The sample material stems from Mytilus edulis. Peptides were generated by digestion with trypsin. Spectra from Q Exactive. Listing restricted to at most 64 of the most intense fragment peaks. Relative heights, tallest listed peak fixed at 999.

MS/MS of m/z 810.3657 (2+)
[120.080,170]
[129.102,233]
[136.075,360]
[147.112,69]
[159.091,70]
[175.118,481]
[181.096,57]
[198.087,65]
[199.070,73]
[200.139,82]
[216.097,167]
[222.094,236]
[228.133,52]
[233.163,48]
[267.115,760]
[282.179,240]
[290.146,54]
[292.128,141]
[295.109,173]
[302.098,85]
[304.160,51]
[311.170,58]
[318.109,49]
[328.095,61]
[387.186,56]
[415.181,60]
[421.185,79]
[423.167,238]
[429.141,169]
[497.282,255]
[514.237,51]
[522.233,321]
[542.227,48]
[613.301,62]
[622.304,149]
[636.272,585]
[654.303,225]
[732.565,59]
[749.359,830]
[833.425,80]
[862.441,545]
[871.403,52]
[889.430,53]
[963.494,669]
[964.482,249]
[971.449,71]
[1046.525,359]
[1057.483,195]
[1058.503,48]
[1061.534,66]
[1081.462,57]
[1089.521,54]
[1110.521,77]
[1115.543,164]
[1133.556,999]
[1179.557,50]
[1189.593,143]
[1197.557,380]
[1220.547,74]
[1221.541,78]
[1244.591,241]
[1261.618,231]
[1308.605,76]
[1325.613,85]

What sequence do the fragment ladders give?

Neutral mass 1618.717 Da (precursor m/z 810.3657, 2+).

y-ion series, C-terminus onward, starting at 19.018 (water plus a proton):
y1 175.118: +156.100 = R
y2 290.146: +115.028 = D
y3 421.185: +131.039 = M
y4 522.233: +101.048 = T
y5 636.272: +114.039 = N
y6 749.359: +113.087 = L/I
y7 862.441: +113.082 = L/I
y8 963.494: +101.053 = T
y9 1110.521: +147.027 = M(+15.99)
y10 1197.557: +87.036 = S
y11 1325.613: +128.056 = Q
Delta mass, final y ion to intact peptide (MH+): 294.11 = possibly F + M(+15.99), or M + Y

b ladder from the N-terminus, baseline proton = 1.007:
b2 295.109: +294.102 = possibly F + M(+15.99), or M + Y
b3 423.167: +128.058 = Q

Putting the steps together: [gap 294.102]QSM[Oxidation]TLLNTMDR. This is not a full sequence. Read L as L or I.

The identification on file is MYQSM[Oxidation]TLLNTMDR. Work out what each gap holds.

- MY: calculated 294.104, observed 294.102
Its calculated mass is 1618.715 Da, and the precursor gives 1618.717.

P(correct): 99%
Peak annotations:
- 1133.556: y10-CH4SO
- 749.359: y6
- 267.115: a2
- 963.494: y8
- 636.272: y5
- 862.441: y7
- 175.118: y1
- 1197.557: y10
- 136.075: imm(Y)
- 1046.525: y9-CH4SO
- 522.233: y4
- 423.167: b3
- 1261.618: y11-CH4SO
- 654.303: y11-H2O++
- 295.109: b2
- 216.097: internal QS
- 292.128: internal YQ
- 1325.613: y11
- 200.139: internal LN-CO
- 421.185: y3
- 1110.521: y9
- 198.087: internal QS-H2O
- 1081.462: b9-NH3
- 290.146: y2
- 228.133: internal LN
- 1179.557: y10-H2O